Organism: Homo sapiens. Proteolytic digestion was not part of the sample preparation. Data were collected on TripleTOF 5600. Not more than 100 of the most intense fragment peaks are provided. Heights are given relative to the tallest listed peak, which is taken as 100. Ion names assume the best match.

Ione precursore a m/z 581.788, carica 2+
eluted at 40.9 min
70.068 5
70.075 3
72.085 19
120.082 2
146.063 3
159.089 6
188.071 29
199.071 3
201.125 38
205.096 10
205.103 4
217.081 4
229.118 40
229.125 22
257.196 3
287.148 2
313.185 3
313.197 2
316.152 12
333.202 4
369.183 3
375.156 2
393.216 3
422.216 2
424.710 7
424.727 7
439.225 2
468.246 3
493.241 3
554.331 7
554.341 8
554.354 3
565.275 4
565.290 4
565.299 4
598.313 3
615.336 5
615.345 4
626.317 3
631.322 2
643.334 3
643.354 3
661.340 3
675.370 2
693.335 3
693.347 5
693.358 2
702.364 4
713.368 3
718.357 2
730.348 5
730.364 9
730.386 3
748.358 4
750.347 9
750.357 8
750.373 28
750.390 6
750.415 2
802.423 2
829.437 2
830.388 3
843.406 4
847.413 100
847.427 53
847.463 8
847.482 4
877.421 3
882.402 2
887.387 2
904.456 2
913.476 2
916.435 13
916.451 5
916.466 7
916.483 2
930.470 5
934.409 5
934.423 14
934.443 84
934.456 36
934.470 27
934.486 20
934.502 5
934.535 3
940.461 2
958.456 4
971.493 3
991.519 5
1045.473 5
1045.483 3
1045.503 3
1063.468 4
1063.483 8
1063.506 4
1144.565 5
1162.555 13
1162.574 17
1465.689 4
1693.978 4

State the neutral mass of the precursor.
That works out to 1161.561 Da: (m/z − 1.00728) × 2.

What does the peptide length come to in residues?
The peptide has 10 residues.

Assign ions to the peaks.
205.096: y_1+, 565.290: y_4+, 693.347: y_5+, 750.373: y_6+, 847.427: y_7+, 934.456: y_8+, 1063.506: y_9+, 229.118: b_2+, 316.152: b_3+, 958.456: b_9+, 830.388: y_7-NH3+, 916.435: y_8-H2O+, 1045.483: y_9-H2O+, 369.183: b_7-NH3++, 940.461: b_9-H2O+, 201.125: a_2+, 1162.574: precursor+, 643.334: int PGQRGF, 70.068: imm(P), 120.082: imm(F), 159.089: imm(W)

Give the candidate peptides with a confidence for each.
1. VESPGQRGFW (firm, 99%)

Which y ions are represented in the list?
y1, y4, y5, y6, y7, y8 and y9.

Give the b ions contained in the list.
b2, b3 and b9.

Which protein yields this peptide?
E3 ubiquitin-protein ligase UHRF2 (UHRF2, Q96PU4), residues 254 to 263.